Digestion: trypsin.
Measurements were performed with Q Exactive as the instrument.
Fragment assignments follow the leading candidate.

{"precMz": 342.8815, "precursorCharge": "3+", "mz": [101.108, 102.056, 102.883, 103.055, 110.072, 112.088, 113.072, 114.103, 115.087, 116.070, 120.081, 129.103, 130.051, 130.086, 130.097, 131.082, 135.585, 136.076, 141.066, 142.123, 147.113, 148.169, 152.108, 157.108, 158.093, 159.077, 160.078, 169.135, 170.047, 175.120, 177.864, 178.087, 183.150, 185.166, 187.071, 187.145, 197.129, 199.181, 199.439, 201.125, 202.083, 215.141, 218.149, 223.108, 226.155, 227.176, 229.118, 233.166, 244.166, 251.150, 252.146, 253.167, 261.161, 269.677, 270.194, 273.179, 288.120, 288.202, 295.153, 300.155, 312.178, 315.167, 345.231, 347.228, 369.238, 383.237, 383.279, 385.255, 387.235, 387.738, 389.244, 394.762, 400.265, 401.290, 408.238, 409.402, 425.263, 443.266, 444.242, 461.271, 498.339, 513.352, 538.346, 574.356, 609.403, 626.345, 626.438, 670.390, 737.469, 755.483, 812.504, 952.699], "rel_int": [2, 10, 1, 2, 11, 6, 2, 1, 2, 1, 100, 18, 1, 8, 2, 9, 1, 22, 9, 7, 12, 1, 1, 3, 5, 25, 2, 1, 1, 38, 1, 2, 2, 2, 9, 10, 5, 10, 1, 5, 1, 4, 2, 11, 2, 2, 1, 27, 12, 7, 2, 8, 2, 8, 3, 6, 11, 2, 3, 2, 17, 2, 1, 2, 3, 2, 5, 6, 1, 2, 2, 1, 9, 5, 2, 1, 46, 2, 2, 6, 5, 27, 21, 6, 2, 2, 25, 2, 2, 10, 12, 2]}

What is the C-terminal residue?
That is lysine (K).

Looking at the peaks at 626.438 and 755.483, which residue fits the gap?
The match is glutamate (E): gap 129.045, residue mass 129.043.

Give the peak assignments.
y1 +K = 147.113 | y2 +P = 244.166 | y3 +R = 400.265 | y4 +L = 513.352 | y5 +L = 626.438 | y6 +E = 755.483 | y7 +G = 812.504 | b2 +IT = 215.141 | y1-H2O = 129.103 | y1-NH3 = 130.086 | y2-H2O = 226.155 | y3-NH3 = 383.237 | y5-NH3 = 609.403 | y6-H2O = 737.469 | y6-H2O++ = 369.238 | b2-H2O = 197.129 | a2 = 187.145 | internal TGE = 288.120 | internal GEL = 300.155 | internal LLR = 383.279 | immonium K = 101.108 | immonium E = 102.056 | immonium R-NH3 = 112.088

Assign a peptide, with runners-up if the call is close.
ITGELLRPK
Probability: 99%

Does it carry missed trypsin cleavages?
Count: 0.

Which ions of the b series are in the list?
b2.